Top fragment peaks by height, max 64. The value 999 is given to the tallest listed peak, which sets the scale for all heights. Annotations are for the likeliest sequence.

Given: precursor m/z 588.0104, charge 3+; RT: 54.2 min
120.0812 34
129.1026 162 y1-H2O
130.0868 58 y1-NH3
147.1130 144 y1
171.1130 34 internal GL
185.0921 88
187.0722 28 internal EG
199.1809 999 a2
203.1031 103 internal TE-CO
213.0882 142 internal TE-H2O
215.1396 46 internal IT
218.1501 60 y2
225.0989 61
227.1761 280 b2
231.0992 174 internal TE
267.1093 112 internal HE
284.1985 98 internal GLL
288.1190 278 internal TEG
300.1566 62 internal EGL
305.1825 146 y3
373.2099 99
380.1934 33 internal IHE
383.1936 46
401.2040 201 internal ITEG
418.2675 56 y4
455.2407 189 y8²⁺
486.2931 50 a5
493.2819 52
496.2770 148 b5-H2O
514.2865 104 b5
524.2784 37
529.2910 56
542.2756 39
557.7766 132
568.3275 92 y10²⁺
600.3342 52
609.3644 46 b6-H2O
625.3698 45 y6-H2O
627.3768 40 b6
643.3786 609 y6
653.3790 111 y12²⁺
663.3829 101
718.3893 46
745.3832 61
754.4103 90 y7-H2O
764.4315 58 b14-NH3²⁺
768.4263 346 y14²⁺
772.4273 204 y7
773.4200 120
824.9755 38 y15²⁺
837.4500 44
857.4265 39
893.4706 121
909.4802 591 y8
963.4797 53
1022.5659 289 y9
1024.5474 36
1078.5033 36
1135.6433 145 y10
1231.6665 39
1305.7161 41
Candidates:
* IITEGLLIHEPQLSAK [almost certain, 99%]
PTMs: none | Calculated mass: 1761.0036 Da | Mass error: +3.3 ppm | Matched intensity: 82% | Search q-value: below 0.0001 | Protein's organism: Brucella abortus | Neutral mass: 1761.009 Da | Order taken from the database: T3-E4, P11-Q12

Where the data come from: Taxonomy: Brucella abortus. Sample details: strain: 104-M; material: cells. The proteins underwent trypsin digestion. Instrument used: Q Exactive.